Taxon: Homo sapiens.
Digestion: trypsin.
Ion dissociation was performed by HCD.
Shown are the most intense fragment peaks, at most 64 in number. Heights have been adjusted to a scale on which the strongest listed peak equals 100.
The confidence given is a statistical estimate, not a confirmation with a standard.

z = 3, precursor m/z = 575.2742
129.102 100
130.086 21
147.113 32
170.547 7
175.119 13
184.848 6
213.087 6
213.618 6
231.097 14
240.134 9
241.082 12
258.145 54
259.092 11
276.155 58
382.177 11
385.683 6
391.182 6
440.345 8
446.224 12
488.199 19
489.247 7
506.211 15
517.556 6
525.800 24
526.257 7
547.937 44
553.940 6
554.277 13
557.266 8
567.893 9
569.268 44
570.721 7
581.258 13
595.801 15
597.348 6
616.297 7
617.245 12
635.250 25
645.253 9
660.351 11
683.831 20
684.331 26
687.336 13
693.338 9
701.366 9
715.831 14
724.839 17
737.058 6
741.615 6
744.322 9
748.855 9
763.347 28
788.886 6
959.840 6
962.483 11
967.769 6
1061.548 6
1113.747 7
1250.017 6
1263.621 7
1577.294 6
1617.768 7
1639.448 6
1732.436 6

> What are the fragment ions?
147.113,y1 +K
276.155,y2 +E
391.182,y3 +D
506.211,y4 +D
635.250,y5 +E
763.347,y6 +K
382.177,y6(2+)
446.224,y7(2+) +K
962.483,y8 +A
1061.548,y9 +V
595.801,y10(2+) +E
489.247,y12(3+) +M(ox)K
259.092,b2 +EE
724.839,b12(2+)
129.102,y1-H2O
130.086,y1-NH3
258.145,y2-H2O
488.199,y4-H2O
617.245,y5-H2O
788.886,y13-H2O(2+)
241.082,b2-H2O
645.253,b5-H2O
744.322,b6-H2O
715.831,b12-H2O(2+)
231.097,a2
553.940,p-CH4SO(3+)
569.268,p-H2O(3+)

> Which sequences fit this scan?
EEM(ox)KEVAKKEDDEK
Certainty: confident